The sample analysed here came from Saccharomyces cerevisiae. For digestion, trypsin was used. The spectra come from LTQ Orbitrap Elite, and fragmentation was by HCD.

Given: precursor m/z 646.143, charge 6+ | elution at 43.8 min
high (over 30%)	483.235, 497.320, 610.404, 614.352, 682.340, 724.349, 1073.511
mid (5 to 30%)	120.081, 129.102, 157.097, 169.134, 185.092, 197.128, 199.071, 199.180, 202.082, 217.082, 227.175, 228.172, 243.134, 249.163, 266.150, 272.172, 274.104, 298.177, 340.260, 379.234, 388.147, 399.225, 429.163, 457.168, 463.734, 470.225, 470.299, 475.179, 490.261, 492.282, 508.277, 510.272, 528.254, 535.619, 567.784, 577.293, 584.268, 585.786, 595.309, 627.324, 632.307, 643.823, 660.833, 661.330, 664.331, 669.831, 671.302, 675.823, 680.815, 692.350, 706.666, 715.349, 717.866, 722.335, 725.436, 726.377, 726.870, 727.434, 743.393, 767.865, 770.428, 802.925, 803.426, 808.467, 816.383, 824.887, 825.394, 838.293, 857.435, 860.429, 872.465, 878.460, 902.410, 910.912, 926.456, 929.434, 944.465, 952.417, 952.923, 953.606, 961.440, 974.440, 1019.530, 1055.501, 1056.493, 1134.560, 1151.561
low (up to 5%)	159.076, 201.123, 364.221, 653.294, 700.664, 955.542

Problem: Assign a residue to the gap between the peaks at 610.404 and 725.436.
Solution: The gap comes to 115.032. The residue that fits is aspartate (D), residue mass 115.027.

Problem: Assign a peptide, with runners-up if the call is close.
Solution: VKLEGSENSEPPALESSPVTGDNSPSEDFM[+15.9949]DIPKPR
Assignment confidence: 99%

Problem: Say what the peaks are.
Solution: 120.081 immonium F, 157.097 internal SP-28, 159.076 internal TG, 169.134 internal PV-28, 185.092 internal SP, 197.128 internal PV, 199.071 internal SE-18, 201.123 internal VT, 202.082 internal NS, 217.082 internal SE, 228.172 b2, 243.134 internal LE, 249.163 y4^2, 266.150 internal PPA, 272.172 y2, 274.104 internal EGS, 298.177 internal PVT, 379.234 internal PPAL, 388.147 internal GSEN, 429.163 internal PSED, 463.734 b9-18^2, 470.225 internal PVTGD, 470.299 b4, 483.235 y12^3, 497.320 y4, 508.277 internal PPALE, 510.272 y8^2, 528.254 b10-18^2, 567.784 y9^2, 584.268 internal PVTGDN, 585.786 b11^2, 595.309 internal PPALES, 610.404 y5, 614.352 b6, 632.307 y10^2, 643.823 y11-64^2, 660.833 b13-18^2, 661.330 b13-18^2 13C, 669.831 b13^2, 675.823 y11^2, 692.350 y12-64^2, 706.666 y19^3, 715.349 y12-18^2, 717.866 b14-17^2, 724.349 y12^2, 725.436 y6, 726.377 b14^2, 743.393 b7, 767.865 y13^2, 808.467 y7-64, 824.887 y14^2, 825.394 y14^2 13C, 857.435 b8, 872.465 y7, 910.912 y16^2, 926.456 b18^2, 929.434 y17-64^2, 944.465 b9, 952.923 y17-17^2, 955.542 y8-64, 961.440 y17^2, 1019.530 y8, 1055.501 b10-18, 1056.493 b10-17, 1073.511 b10, 1134.560 y9

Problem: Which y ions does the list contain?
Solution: y2, y4, y5, y6, y7, y8, y9, y10, y11, y12, y13, y14, y16, y17 and y19.